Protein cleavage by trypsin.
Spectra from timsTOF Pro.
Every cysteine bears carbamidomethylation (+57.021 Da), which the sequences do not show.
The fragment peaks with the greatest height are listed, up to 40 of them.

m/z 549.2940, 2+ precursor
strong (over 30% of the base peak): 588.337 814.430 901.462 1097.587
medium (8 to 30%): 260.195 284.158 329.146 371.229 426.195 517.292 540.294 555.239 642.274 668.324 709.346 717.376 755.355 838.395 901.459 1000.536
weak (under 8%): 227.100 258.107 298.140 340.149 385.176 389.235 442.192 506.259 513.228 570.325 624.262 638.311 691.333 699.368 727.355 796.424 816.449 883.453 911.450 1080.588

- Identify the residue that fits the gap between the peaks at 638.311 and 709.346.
  The residue matching the gap of 71.035 is alanine (A), residue mass 71.037.

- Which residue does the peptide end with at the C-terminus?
  K (lysine).

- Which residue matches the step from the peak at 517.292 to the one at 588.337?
  Observed 71.045, residue mass 71.037, matched to alanine (A).

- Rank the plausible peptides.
  #1 PVSPEAGAELK	99%

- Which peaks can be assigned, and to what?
  227.100: internal PE
258.107: internal EAG
260.195: y2
284.158: b3
298.140: internal PEA
329.146: internal EAGA
371.229: y3-H2O
389.235: y3
426.195: internal PEAGA
517.292: y5
540.294: p-H2O++
555.239: internal PEAGAE
570.325: y6-H2O
588.337: y6
638.311: b7
691.333: b8-H2O
699.368: y7-H2O
709.346: b8
717.376: y7
796.424: y8-H2O
814.430: y8
838.395: b9
883.453: y9-H2O
901.462: y9
1000.536: y10

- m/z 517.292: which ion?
  m/z 517.292 is y5: the last 5 residues (GAELK), charge 1+.

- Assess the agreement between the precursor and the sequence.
  With a calculated m/z of 549.2955, the error comes to -2.7 ppm.

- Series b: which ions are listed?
  b3, b7, b8 and b9.

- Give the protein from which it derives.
  site-specific DNA-methyltransferase (adenine-specific) (CCNA_00869, A0A0H3C6H9), residues 918 to 928.